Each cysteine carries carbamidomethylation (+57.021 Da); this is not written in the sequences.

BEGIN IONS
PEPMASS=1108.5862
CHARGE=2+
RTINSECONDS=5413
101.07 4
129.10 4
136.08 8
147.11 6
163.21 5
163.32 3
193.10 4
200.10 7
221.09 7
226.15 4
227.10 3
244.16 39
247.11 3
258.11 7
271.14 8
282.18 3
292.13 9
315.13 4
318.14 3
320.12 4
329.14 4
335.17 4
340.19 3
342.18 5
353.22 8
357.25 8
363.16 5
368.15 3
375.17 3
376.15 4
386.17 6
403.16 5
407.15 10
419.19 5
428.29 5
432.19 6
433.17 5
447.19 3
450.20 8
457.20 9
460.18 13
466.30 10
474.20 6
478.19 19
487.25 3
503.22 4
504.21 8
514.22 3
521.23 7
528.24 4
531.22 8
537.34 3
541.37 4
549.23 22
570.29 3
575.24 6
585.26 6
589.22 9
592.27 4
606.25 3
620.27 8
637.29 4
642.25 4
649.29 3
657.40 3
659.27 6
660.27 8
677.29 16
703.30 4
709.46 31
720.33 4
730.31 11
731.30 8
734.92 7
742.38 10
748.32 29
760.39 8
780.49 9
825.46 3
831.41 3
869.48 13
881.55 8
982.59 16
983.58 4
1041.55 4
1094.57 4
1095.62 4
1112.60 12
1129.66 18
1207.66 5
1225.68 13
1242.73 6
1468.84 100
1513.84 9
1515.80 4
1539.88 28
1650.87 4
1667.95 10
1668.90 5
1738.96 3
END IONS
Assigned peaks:
y1+	147.11
y2+	244.16
y3+	357.25
y4+	428.29
y5+	541.37
y7+	709.46
y8+	780.49
y9+	881.55
y10+	982.59
y11+	1129.66
y12+	1242.73
y14+	1468.84
y14++	734.92
y15+	1539.88
y16+	1667.95
y17+	1738.96
b2+	221.09
b3+	292.13
b4+	407.15
b5+	478.19
b6+	549.23
b7+	677.29
b8+	748.32
y1-H2O+	129.10
y2-H2O+	226.15
y16-H2O++	825.46
b5-H2O+	460.18
b6-H2O+	531.22
b7-H2O+	659.27
b7-NH3+	660.27
b8-H2O+	730.31
b8-NH3+	731.30
a2+	193.10
a5+	450.20
a6+	521.23
a7+	649.29
a8+	720.33
internal-AQ	200.10
internal-PE	227.10
internal-ADA	258.11
internal-AAQ	271.14
internal-PAL	282.18
internal-ADAA	329.14
internal-PEL	340.19
internal-AAQA	342.18
internal-APAL	353.22
internal-DAAQ	386.17
internal-PALAI	466.30
internal-PELF	487.25
imm. Q	101.07
imm. Y	136.08
Ranking:
1. GYADAAQAPELFTTAPALAIPK | 0.99
Modified residues: none
Error: +2.4 ppm
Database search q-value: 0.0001
Measured neutral mass: 2215.158 Da

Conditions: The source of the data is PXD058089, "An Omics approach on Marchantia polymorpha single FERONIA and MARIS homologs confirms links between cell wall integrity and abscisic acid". The sample was taken from Marchantia polymorpha. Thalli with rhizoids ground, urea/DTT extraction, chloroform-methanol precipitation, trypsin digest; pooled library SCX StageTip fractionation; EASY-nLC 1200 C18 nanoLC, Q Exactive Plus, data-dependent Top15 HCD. Experimental condition: run type: fraction series; material: thallus with rhizoids; pooled conditions: Tak-1, Tak-2, Mpfer-1, Mpmri-1; extract: strong cation exchange fractionation; fraction: SCX fraction 6. The digest was prepared with trypsin. MS instrument: Q Exactive Plus | fragmentation: HCD.